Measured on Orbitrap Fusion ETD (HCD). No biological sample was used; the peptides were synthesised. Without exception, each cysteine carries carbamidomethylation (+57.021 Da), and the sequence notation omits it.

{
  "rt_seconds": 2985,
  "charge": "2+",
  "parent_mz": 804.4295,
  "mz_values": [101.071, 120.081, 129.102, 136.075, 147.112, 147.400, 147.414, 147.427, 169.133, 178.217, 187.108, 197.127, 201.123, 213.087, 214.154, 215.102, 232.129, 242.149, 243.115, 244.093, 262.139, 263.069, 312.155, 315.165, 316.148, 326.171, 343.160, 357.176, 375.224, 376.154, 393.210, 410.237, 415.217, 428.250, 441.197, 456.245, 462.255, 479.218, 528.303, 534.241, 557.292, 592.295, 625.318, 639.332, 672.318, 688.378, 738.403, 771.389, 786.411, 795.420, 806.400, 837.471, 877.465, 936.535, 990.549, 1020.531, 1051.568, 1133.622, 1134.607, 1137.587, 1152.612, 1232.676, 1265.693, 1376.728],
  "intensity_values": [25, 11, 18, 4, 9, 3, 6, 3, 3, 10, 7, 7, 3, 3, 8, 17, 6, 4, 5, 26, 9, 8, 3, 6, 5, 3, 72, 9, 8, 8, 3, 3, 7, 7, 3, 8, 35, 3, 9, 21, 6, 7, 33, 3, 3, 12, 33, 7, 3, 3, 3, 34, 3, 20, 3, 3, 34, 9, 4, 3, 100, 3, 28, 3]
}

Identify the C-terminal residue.
It is lysine (K).

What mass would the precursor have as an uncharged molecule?
With 1.00728 as the proton mass, (m/z − 1.00728) × 2 = 1606.844 Da.

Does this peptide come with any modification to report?
No, none.

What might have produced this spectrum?
VDQITDVVLYSLDK (prob. 99%)

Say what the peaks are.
{"101.07": "immonium Q", "129.10": "y(1)-H2O", "136.08": "immonium Y", "147.11": "y(1)", "187.11": "a(2)", "201.12": "internal-SL", "214.15": "internal-QI-CO", "215.10": "b(2)", "242.15": "internal-QI", "244.09": "internal-DQ", "262.14": "y(2)", "315.17": "a(3)", "316.15": "internal-TDV", "343.16": "b(3)", "357.18": "internal-DQI", "375.22": "y(3)", "410.24": "y(7)-H2O 2+", "415.22": "internal-TDVV", "428.25": "a(4)", "456.25": "b(4)", "462.26": "y(4)", "479.22": "internal-YSLD", "557.29": "b(5)", "625.32": "y(5)", "672.32": "b(6)", "688.38": "y(12)-H2O 2+", "738.40": "y(6)", "771.39": "b(7)", "795.42": "precursor-H2O 2+", "837.47": "y(7)", "936.54": "y(8)", "1051.57": "y(9)", "1134.61": "y(10)-H2O", "1152.61": "y(10)", "1265.69": "y(11)", "1376.73": "y(12)-NH3"}